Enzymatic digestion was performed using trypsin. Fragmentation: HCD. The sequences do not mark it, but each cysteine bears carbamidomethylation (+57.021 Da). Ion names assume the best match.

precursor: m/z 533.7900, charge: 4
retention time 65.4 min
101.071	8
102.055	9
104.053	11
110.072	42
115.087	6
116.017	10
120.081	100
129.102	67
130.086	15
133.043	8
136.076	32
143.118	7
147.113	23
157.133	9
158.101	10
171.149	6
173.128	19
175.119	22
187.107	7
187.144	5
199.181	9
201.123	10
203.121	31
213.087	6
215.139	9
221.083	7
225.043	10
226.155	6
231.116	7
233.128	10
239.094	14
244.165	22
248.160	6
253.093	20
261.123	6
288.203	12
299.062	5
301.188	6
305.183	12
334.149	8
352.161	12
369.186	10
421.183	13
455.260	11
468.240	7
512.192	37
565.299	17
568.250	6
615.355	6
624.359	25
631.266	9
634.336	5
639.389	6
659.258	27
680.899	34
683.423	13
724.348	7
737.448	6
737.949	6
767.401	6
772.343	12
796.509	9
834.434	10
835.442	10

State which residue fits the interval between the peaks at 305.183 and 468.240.
The peaks are 163.057 apart, matching tyrosine (Y) with residue mass 163.063.

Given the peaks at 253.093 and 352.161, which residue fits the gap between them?
Delta = 99.068; match: valine (V) (residue mass 99.068).

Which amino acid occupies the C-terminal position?
Residue: lysine (K).

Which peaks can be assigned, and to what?
y1 = 147.113, y2 = 248.160, y3 = 305.183, y4 = 468.240, y5 = 565.299, y11^2 = 624.359, y12^2 = 680.899, y13^2 = 737.448, b2 = 253.093, b3 = 352.161, b4 = 512.192, b5 = 659.258, b6 = 772.343, y1-H2O = 129.102, y1-NH3 = 130.086, y11-H2O^2 = 615.355, b3-H2O = 334.149, a5 = 631.266, int TV-CO = 173.128, int IT-CO = 187.144, int TV = 201.123, int IT = 215.139, int KP = 226.155, int PY-CO = 233.128, int PY = 261.123, imm H = 110.072, imm F = 120.081, imm C(cam) = 133.043, imm Y = 136.076, y13^2 M+1 = 737.949

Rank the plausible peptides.
HDVCFLITVRPTKPYGTK
Confidence: 0.99

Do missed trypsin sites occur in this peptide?
Missed cleavages: none.

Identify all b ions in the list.
b2, b3, b4, b5 and b6.

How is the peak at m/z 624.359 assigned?
The peak at m/z 624.359 is assigned to y11^2, which represents the last 11 residues (TVRPTKPYGTK), charge 2+.